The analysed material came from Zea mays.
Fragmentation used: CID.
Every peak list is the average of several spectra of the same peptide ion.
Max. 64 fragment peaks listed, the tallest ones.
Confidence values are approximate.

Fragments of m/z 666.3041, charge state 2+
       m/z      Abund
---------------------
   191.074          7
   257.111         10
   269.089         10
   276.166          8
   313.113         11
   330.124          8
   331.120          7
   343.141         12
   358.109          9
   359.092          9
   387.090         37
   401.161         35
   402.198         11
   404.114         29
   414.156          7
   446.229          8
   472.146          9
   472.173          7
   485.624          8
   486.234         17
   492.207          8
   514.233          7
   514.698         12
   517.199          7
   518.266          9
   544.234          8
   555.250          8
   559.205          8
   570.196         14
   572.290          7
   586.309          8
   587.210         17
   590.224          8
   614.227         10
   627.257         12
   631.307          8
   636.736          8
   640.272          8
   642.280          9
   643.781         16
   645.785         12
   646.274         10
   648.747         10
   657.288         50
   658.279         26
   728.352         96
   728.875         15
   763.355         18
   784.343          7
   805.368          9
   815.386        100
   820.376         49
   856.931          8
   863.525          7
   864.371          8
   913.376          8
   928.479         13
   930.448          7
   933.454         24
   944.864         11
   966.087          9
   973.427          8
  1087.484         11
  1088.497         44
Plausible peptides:
1. QDC(+57.02)ISPNDNIR, 0.99
Modifications: carbamidomethylation on C3
Chemical formula: C52H86N18O21S
Calculated mass: 1330.5936 Da
Bonds covered: 5 of 10
Residues whose order the peaks leave open: Q1-D2, N7-R11
Identified fragments:
| m/z | ion |
|---|---|
| 631.307 | y5 |
| 728.352 | y6 |
| 815.386 | y7 |
| 928.479 | y8 |
| 1088.497 | y9 |
| 404.114 | b3 |
| 517.199 | b4 |
| 387.090 | b3-NH3 |
| 587.210 | b5-NH3 |
| 657.288 | precursor-H2O²⁺ |
| 414.156 | internal SPND |